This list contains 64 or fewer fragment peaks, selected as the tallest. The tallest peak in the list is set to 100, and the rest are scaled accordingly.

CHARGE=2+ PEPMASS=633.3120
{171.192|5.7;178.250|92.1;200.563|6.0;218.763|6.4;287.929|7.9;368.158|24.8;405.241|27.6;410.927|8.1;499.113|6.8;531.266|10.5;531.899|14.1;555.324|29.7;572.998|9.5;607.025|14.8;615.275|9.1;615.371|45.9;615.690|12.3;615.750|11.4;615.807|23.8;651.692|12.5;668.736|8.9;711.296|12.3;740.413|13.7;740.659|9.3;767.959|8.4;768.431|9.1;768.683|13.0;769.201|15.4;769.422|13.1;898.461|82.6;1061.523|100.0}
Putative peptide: REVGLDVEYW
Chance of being right: 90%
Lower-ranked matches: nothing close
Elemental formula: C58H84N14O18
Error: +0.5 ppm
Share of listed intensity explained: 41%
Bonds covered: 4 of 9
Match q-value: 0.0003
Species: Homo sapiens
Fragment assignments: y2 368.158 | y5 711.296 | b5 555.324 | b7 769.422 | b8 898.461 | b9 1061.523 | b9^2 531.266

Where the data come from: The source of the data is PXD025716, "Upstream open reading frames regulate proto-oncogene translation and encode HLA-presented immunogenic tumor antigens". Sample from Homo sapiens. Conditions of this sample: material: CD34-enriched hematopoietic progenitor cells from mobilized blood; clinical group: benign (no hematological malignancy); extract: HLA class I peptides (W6/32 immunoaffinity); method: nano-LC-MS/MS, Orbitrap Fusion Lumos, CID, positive. The peptides were analyzed without enzymatic digestion. Fragmentation was done with CID.